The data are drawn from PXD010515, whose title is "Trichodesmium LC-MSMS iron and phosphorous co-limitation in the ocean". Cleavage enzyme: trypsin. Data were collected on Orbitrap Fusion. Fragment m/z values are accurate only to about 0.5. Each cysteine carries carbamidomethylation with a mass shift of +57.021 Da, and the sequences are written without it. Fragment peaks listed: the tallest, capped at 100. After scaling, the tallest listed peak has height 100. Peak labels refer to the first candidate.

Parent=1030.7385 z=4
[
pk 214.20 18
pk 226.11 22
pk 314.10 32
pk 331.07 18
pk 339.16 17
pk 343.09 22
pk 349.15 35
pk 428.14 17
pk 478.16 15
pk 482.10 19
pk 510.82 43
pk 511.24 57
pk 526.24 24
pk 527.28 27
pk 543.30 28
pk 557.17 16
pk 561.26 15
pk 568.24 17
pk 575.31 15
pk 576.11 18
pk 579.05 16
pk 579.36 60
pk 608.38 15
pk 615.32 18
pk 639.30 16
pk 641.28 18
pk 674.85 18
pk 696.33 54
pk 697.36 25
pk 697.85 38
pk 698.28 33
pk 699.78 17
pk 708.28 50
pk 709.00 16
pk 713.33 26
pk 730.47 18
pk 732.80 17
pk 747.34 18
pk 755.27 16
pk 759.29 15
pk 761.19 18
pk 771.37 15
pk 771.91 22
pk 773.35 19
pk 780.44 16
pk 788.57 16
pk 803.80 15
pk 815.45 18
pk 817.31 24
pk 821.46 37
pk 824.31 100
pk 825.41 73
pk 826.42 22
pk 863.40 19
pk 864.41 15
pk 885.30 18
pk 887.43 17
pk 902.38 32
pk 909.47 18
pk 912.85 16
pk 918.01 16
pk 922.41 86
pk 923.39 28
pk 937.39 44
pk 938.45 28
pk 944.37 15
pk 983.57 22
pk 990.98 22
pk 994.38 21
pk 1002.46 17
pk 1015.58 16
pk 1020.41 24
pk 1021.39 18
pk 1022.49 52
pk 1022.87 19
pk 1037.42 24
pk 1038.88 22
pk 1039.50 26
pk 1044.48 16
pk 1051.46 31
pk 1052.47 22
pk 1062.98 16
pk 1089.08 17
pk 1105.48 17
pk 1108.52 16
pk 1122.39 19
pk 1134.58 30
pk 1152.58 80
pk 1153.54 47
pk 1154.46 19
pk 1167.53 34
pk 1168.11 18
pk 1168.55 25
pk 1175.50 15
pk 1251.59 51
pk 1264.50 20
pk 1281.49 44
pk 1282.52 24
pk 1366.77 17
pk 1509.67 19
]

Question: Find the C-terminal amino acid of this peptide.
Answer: The residue is lysine (K).

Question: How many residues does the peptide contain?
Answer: The peptide is 36 residues long.

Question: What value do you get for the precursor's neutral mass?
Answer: Computed: 4118.925 Da. Method: (m/z − 1.00728) × 4.

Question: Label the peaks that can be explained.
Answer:
y3 349.15
y4 478.16
y5 579.36
y6 708.28
y7 821.46
y8 922.41
y9 1051.46
y9++ 526.24
y10 1152.58
y11 1251.59
y13++ 747.34
y17++ 990.98
b6 696.33
b7 824.31
b8 937.39
b10 1167.53
b11 1281.49
b11++ 641.28
b12++ 697.85
b13 1509.67
b15++ 863.40
y5-H2O 561.26
a2 226.11
a8 909.47
b20++ or y10-H2O 1134.58
b6 M+1 697.36
y8 M+1 923.39
b8 M+1 938.45
y9 M+1 1052.47
y10 M+1 1153.54
b11 M+1 1282.52

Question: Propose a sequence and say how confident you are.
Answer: RPDIDVQLTENIDSENVNSQTEENQVTETLETETTK
Certainty: firm, 99%
Other candidates: -

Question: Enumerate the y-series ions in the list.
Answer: y3, y4, y5, y6, y7, y8, y9, y10, y11, y13 and y17.

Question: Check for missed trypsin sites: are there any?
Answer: Zero missed sites.

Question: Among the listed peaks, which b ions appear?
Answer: b6, b7, b8, b10, b11, b12, b13 and b15.

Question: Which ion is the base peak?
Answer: At m/z 824.31 the ion is b7, which denotes the first 7 residues (RPDIDVQ), charge 1+.